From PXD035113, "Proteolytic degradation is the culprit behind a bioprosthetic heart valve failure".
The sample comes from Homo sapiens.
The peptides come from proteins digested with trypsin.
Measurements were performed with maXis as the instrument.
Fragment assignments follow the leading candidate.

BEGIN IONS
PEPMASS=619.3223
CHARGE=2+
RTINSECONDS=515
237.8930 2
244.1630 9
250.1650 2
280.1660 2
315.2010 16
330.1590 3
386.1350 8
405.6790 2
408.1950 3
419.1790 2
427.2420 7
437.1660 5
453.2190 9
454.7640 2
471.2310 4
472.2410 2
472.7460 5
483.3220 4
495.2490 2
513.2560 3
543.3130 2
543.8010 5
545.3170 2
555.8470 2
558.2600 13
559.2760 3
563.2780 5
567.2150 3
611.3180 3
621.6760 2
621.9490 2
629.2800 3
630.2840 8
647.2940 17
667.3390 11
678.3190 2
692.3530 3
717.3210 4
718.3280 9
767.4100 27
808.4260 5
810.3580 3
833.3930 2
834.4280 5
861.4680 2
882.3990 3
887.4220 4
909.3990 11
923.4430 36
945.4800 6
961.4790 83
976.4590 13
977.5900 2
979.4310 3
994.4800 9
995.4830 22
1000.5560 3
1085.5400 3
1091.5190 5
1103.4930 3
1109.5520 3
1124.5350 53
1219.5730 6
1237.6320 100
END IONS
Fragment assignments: 244.1630 = y2; 315.2010 = y3; 543.3130 = y5; 767.4100 = y7; 961.4790 = y8; 1124.5350 = y9; 471.2310 = b3; 558.2600 = b4; 808.4260 = b6; 923.4430 = b7; 994.4800 = b8; 1091.5190 = b9; 472.2410 = y8-H2O++; 453.2190 = b3-H2O; 976.4590 = b8-H2O; 1237.6320 = precursor; 419.1790 = H(+57.02)SH internal
Candidates, best first:
1) IYH(+57.02)SHIDAPK (prob. 0.90)
Modified residues: carbamidomethylation on H3
Chemical formula: C56H84N16O16
Monoisotopic mass: 1236.6251 Da
Bond coverage: 9 of 9
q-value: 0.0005
Species: Homo sapiens
Order not fixed by the main ion series: none